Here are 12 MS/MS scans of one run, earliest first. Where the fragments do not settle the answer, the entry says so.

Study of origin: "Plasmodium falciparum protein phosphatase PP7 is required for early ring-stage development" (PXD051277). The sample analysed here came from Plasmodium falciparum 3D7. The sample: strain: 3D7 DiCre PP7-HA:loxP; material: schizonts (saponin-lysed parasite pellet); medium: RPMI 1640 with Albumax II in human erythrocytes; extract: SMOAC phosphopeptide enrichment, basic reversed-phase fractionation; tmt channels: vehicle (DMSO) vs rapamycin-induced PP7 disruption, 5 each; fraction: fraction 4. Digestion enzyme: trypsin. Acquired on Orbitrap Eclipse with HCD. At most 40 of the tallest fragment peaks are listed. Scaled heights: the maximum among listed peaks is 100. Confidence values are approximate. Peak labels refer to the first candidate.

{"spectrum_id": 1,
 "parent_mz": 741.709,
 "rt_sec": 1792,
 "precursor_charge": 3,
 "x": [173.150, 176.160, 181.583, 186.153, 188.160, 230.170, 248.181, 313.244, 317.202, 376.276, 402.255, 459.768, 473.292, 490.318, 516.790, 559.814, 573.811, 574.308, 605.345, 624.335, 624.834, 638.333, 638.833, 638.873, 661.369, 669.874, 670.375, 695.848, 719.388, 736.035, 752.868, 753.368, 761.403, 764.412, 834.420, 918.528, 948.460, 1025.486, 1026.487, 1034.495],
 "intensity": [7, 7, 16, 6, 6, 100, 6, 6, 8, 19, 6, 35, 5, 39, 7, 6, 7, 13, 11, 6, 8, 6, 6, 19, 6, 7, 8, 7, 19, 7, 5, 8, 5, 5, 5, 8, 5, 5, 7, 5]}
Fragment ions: intact tag 230.170, b1+ 317.202, y1+ 376.276, b3++ 402.255, b4++ 459.768, y2-NH3+ 473.292, y2+ 490.318, b5++ 516.790, b6++ 573.811, y3+ 605.345, b7++ 638.333, b7++ iso1 638.833, y4+ 719.388, precursor-NH3+++ 736.035, b9++ 752.868, b9++ iso1 753.368, y5+ 834.420, b4+ 918.528, y6+ 948.460
Candidate peptides:
* (tmt)-SK(tmt)EDNNENN(deam)NDNK(tmt) (70%)
* (tmt)-SK(tmt)EDNNEN(deam)NNDNK(tmt) (25%)
Same sequence; the site is what is uncertain.
Source protein: threonine--tRNA ligase (PF3D7_1126000, Q8IIA4); Organism: Plasmodium falciparum; Measured neutral mass: 2222.105 Da

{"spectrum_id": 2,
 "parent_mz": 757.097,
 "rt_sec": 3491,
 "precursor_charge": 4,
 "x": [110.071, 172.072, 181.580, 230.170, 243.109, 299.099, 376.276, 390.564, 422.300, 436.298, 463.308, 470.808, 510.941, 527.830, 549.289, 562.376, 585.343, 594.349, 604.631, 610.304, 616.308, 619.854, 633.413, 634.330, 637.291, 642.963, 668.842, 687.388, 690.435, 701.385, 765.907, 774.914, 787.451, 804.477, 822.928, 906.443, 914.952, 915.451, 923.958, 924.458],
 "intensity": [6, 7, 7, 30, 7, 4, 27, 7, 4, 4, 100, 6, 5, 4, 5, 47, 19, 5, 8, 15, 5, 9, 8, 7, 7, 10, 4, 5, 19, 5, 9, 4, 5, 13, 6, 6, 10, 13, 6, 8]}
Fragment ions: internal NG 172.072, intact tag 230.170, internal NGA 243.109, y1+ 376.276, b4++ 436.298, y2+ 463.308, b5-H3PO4++ 470.808, b6-H3PO4++ 527.830, y3+ 562.376, b7-H3PO4++ 585.343, y4+ 633.413, b7++ 634.330, b8-H3PO4++ 668.842, y5+ 690.435, y6-NH3+ 787.451, y6+ 804.477
Candidate peptides:
* (tmt)-GRK(tmt)AS(ph)NDS(ph)YENS(ph)DVNGAVSK(tmt) (65%)
* (tmt)-GRK(tmt)AS(ph)NDS(ph)Y(ph)ENSDVNGAVSK(tmt) (25%)
Same sequence; the site is what is uncertain.
Source protein: DnaJ protein, putative (PF3D7_0823800, Q8IB72); Organism: Plasmodium falciparum; Measured neutral mass: 3024.359 Da

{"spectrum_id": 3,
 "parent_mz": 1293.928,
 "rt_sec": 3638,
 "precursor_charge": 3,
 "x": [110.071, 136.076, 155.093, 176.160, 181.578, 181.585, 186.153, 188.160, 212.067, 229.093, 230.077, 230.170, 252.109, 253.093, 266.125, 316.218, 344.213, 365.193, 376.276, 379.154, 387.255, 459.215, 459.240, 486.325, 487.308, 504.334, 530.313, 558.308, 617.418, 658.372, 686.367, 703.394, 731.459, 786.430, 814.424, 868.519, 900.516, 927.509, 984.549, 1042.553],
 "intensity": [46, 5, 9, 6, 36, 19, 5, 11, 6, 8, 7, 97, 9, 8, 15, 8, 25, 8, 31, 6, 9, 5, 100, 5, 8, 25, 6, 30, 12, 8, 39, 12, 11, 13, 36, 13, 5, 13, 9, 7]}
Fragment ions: imm. H 110.071, imm. Y 136.076, internal NN 229.093, internal ND 230.077, intact tag 230.170, internal HN 252.109, internal DH 253.093, internal HQ 266.125, a1+ 316.218, b1+ 344.213, internal VHQ 365.193, y1+ 376.276, b2+ 459.240, y2-H2O+ 486.325, y2-NH3+ 487.308, y2+ 504.334, a3+ 530.313, b3+ 558.308, y3+ 617.418, a4+ 658.372, b4+ 686.367, y4+ 731.459, a5+ 786.430, b5+ 814.424, y5+ 868.519, b6+ 927.509
Candidate peptides:
* (tmt)-NDVQQINNS(ph)QNNNDNYVHQMTNDHNIQK(tmt) via the M+2 peak (40%)
* (tmt)-NDVQQINNSQNNNDNYVHQMT(ph)NDHNIQK(tmt) via the M+2 peak (25%)
* (tmt)-NDVQQINNSQNNNDNY(ph)VHQMTNDHNIQK(tmt) via the M+2 peak (10%)
* something unlisted (25%)
Same sequence; the site is what is uncertain.
Measured neutral mass: 3878.762 Da (M+2 peak)

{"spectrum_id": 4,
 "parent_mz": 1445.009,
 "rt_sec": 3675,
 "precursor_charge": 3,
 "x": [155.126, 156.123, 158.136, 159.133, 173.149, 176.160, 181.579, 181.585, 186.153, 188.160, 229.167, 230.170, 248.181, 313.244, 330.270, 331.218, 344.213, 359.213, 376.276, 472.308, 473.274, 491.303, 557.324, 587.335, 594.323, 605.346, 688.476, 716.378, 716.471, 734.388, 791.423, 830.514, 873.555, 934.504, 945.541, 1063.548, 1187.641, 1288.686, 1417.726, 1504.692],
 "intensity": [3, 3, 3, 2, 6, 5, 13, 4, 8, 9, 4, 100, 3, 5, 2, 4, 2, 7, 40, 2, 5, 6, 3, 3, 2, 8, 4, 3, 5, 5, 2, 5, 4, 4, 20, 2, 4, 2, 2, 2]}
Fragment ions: intact tag 230.170, a1+ 331.218, b1+ 359.213, y1+ 376.276, internal K(tmt)N 472.308, b4++ 473.274, y2+ 491.303, y3-H2O+ 587.335, b6++ 594.323, y3+ 605.346, a2+ 688.476, y4-H2O+ 716.378, b2+ 716.471, y4+ 734.388, b3+ 830.514, y6+ 934.504, b4+ 945.541, y7+ 1063.548, b6+ 1187.641, y11-H3PO4+ 1504.692
Candidate peptides:
* (tmt)-EK(tmt)NDQNEEEQNDEPTNK(tmt)NS(ph)EEESIENDK(tmt) via the M+1 peak (80%)
* (tmt)-EK(tmt)NDQNEEEQNDEPT(ph)NK(tmt)NSEEESIENDK(tmt) via the M+1 peak (5%)
Same sequence; the site is what is uncertain.
Source protein: Uncharacterized protein (PF3D7_0530000, Q8I3G7); Organism: Plasmodium falciparum; Measured neutral mass: 4332.005 Da (M+1 peak)

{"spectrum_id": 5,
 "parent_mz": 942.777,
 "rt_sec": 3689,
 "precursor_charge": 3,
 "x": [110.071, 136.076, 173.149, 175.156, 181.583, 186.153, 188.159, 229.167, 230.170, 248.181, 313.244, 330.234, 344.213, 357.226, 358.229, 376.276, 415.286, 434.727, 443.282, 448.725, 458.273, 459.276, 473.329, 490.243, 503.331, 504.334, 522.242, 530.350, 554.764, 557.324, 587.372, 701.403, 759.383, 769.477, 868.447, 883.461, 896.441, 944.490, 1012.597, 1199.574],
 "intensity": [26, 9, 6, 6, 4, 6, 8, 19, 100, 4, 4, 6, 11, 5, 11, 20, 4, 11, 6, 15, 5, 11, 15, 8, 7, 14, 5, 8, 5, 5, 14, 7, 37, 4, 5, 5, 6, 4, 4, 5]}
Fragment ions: imm. H 110.071, intact tag 230.170, b1+ 344.213, y1+ 376.276, a2+ 415.286, b2+ 443.282, b6++ 448.725, y2+ 473.329, b7++ 522.242, y3+ 530.350, b3+ 557.324, y4+ 587.372, b5+ 759.383, y6-H3PO4+ 769.477, a6+ 868.447, b6+ 896.441, y9-H3PO4+ 1012.597
Candidate peptides:
* (tmt)-NVNSDHM(ox)ESNINDSGVS(ph)LGGPK(tmt) via the M+1 peak (75%)
* (tmt)-NVNSDHM(ox)ESNINDS(ph)GVSLGGPK(tmt) via the M+1 peak (20%)
Same sequence; the site is what is uncertain.
Source protein: E3 ubiquitin-protein ligase, putative (PF3D7_1004300, Q8IJZ4); Organism: Plasmodium falciparum; Measured neutral mass: 2825.309 Da (M+1 peak)

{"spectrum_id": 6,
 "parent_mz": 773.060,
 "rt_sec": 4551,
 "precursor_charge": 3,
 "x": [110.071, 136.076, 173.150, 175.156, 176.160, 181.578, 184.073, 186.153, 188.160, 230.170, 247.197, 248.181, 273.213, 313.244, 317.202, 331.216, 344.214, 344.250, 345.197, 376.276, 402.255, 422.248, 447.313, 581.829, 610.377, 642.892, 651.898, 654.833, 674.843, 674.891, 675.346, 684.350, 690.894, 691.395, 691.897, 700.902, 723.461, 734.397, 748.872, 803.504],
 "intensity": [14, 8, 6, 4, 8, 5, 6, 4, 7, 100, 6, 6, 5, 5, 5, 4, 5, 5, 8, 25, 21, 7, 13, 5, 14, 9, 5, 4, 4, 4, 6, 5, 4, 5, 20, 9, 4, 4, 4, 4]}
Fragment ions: imm. Y 136.076, intact tag 230.170, y1+ 376.276, b3++ 402.255, y2+ 447.313, y3+ 610.377, y4+ 723.461, b3+ 803.504
Candidate peptides:
* (tmt)-K(tmt)TDY(ph)SSEDEIYAK(tmt) via the M+1 peak (30%)
* (tmt)-K(tmt)TDYSS(ph)EDEIYAK(tmt) via the M+1 peak (25%)
* (tmt)-K(tmt)TDYS(ph)SEDEIYAK(tmt) via the M+1 peak (25%)
* something unlisted (20%)
Same sequence; the site is what is uncertain.
Measured neutral mass: 2316.158 Da (M+1 peak)

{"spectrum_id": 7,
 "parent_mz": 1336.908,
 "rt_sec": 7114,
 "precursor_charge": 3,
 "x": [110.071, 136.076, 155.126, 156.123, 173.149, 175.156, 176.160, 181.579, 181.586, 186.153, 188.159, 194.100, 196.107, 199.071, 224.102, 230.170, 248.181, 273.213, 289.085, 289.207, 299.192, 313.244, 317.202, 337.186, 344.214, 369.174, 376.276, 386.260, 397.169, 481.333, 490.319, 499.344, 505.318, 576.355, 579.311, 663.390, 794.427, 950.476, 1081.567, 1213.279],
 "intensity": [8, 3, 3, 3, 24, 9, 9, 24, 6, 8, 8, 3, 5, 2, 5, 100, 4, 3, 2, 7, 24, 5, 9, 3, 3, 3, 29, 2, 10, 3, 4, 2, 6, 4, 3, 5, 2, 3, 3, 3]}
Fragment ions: imm. Y 136.076, intact tag 230.170, a1+ 369.174, y1+ 376.276, b1+ 397.169, y2+ 505.318, y3+ 576.355, a3+ 579.311, y4+ 663.390, y5+ 794.427, b8-H3PO4+ 1081.567
Candidate peptides:
* (tmt)-S(ph)PLQSEDINS(ph)NDS(ph)VY(ph)K(tmt)REENMMSAEK(tmt) (55%)
* (tmt)-S(ph)PLQS(ph)EDINS(ph)NDS(ph)VYK(tmt)REENMMSAEK(tmt) (15%)
* (tmt)-S(ph)PLQS(ph)EDINS(ph)NDSVY(ph)K(tmt)REENMMSAEK(tmt) (10%)
* (tmt)-S(ph)PLQS(ph)EDINSNDS(ph)VY(ph)K(tmt)REENMMSAEK(tmt) (5%)
* something unlisted (15%)
Same sequence; the site is what is uncertain.
Source protein: Uncharacterized protein (PF3D7_1122400, Q8IIE2); Organism: Plasmodium falciparum; Measured neutral mass: 4007.702 Da

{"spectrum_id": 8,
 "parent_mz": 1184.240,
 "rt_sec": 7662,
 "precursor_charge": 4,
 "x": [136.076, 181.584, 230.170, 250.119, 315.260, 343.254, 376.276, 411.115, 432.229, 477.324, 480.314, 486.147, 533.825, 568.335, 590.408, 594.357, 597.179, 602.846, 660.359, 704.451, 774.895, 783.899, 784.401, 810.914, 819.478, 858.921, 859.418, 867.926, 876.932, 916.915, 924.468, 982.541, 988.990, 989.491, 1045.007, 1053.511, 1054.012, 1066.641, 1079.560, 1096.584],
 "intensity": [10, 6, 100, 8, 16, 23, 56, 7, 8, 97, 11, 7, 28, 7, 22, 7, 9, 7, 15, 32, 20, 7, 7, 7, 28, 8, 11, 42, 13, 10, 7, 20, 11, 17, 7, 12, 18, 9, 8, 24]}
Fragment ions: imm. Y 136.076, intact tag 230.170, a1+ 315.260, b1+ 343.254, y1+ 376.276, y2+ 477.324, b2+ 480.314, b5++ 533.825, b6-H3PO4++ 568.335, y3+ 590.408, b3+ 594.357, y4+ 704.451, y5+ 819.478, b12-H3PO4++ 916.915, y6+ 982.541, b5+ 1066.641, y7-NH3+ 1079.560, y7+ 1096.584
Candidate peptides:
* (tmt)-IHNK(tmt)DS(ph)S(ph)DNDADIEEVEGES(ph)DDMS(ph)NINYDNITK(tmt) (45%)
* something unlisted (55%)
Measured neutral mass: 4732.931 Da

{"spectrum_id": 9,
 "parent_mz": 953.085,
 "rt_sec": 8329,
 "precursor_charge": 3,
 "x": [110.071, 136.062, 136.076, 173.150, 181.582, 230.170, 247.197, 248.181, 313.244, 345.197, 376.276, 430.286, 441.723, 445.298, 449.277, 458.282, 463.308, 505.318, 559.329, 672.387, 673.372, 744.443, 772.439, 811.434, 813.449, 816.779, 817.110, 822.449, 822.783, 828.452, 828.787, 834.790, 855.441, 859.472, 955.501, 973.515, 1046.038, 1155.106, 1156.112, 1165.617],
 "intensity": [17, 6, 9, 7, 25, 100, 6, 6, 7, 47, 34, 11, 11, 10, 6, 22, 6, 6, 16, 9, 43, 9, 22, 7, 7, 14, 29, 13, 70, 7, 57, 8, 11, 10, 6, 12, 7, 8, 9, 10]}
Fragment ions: intact tag 230.170, b1+ 345.197, y1+ 376.276, a2+ 430.286, y5-H3PO4++ 441.723, y2-H3PO4+ 445.298, b2+ 458.282, b3+ 559.329, b4+ 673.372, a5+ 744.443, b5+ 772.439, b6+ 859.472, b7-H2O+ 955.501, b7+ 973.515
Candidate peptides:
* (tmt)-DITNVSNVS(ph)NMS(ph)ILS(ph)NRS(ph)K(tmt) (90%)
Cleavages seen: 8 of 18; Source protein: Uncharacterized protein (PF3D7_1227600, Q8I5E2); Organism: Plasmodium falciparum; Measured neutral mass: 2856.233 Da; Stretches of unproven order: V8-S18

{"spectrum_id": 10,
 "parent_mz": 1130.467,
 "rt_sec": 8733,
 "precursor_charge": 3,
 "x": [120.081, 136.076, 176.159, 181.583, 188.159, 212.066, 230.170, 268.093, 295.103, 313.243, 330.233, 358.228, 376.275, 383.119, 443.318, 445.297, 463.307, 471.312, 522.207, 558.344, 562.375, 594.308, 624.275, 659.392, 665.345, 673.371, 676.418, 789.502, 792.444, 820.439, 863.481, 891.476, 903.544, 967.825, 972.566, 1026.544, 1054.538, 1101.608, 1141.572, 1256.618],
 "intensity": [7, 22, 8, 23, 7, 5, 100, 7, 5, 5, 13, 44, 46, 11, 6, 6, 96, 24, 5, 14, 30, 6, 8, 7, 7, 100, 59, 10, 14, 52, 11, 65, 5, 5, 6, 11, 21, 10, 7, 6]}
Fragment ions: imm. F 120.081, imm. Y 136.076, intact tag 230.170, a1+ 330.233, b1+ 358.228, y1+ 376.275, a2+ 443.318, y2-H2O+ 445.297, y2+ 463.307, b2+ 471.312, b3+ 558.344, y3+ 562.375, y4-NH3+ 659.392, b4+ 673.371, y4+ 676.418, y5+ 789.502, a5+ 792.444, b5+ 820.439, a6+ 863.481, b6+ 891.476, y6+ 903.544, y7-H3PO4+ 972.566, a7+ 1026.544, b7+ 1054.538, y8-H3PO4+ 1101.608, b8+ 1141.572
Candidate peptides:
* (tmt)-QLSDFAYSNNNS(ph)T(ph)DDEES(ph)NINVSK(tmt) (65%)
* (tmt)-QLSDFAYS(ph)NNNS(ph)TDDEES(ph)NINVSK(tmt) (15%)
* (tmt)-QLSDFAYS(ph)NNNST(ph)DDEES(ph)NINVSK(tmt) (10%)
Same sequence; the site is what is uncertain.
Source protein: Uncharacterized protein (PF3D7_1021700, Q8IJI6); Organism: Plasmodium falciparum; Measured neutral mass: 3388.379 Da

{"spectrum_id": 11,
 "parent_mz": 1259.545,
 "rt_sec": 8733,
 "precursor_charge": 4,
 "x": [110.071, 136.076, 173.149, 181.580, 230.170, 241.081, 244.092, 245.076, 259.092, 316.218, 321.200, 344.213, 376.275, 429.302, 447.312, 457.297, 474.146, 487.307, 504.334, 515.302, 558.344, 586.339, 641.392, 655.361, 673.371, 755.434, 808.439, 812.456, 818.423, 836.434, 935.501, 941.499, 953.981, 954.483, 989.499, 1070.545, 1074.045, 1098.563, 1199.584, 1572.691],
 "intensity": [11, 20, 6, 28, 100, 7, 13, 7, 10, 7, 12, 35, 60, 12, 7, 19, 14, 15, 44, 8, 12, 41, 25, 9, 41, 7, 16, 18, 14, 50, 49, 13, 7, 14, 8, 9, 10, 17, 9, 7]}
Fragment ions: imm. H 110.071, imm. Y 136.076, intact tag 230.170, internal EE-H2O 241.081, internal NE 244.092, internal ED 245.076, internal EE 259.092, a1+ 316.218, y3++ 321.200, b1+ 344.213, y1+ 376.275, a2+ 429.302, b2+ 457.297, internal NEDD 474.146, y2-NH3+ 487.307, y2+ 504.334, a3+ 558.344, b3+ 586.339, y3+ 641.392, b4-H2O+ 655.361, b4+ 673.371, y4+ 755.434, a5+ 808.439, y5+ 812.456, b5-H2O+ 818.423, b5+ 836.434, b6+ 935.501, y6+ 941.499, y7+ 1070.545, b7+ 1098.563, y8+ 1199.584, y11+ 1572.691
Candidate peptides:
* (tmt)-NLESYVYS(ph)S(ph)S(ph)DK(tmt)EAVS(ph)IINEDDIIDEEEEEGNHQK(tmt) (65%)
* something unlisted (35%)
Measured neutral mass: 5034.151 Da

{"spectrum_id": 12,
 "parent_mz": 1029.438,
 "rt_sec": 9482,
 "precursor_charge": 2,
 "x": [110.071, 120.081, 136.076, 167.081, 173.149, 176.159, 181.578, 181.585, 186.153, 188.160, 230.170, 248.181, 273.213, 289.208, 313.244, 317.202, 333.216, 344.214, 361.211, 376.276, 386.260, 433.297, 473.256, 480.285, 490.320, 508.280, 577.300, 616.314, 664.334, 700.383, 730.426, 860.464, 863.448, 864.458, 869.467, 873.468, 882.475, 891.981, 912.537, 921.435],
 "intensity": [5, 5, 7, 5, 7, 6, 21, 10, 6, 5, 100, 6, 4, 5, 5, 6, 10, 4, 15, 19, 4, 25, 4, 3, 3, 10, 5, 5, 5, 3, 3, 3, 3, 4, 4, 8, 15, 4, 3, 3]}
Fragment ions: imm. F 120.081, intact tag 230.170, a1+ 333.216, b1+ 361.211, y1+ 376.276, y2+ 433.297, a2+ 480.285, b2+ 508.280, b3-H3PO4+ 577.300, b4-H3PO4+ 664.334, y5-H3PO4+ 730.426
Candidate peptides:
* (tmt)-MFS(ph)SS(ph)TSIIS(ph)DGK(tmt) (25%)
* (tmt)-MFS(ph)SSTS(ph)IIS(ph)DGK(tmt) (15%)
* (tmt)-MFS(ph)SST(ph)SIIS(ph)DGK(tmt) (15%)
* (tmt)-MFSS(ph)S(ph)TSIIS(ph)DGK(tmt) (5%)
* something unlisted (40%)
Same sequence; the site is what is uncertain.
Measured neutral mass: 2056.861 Da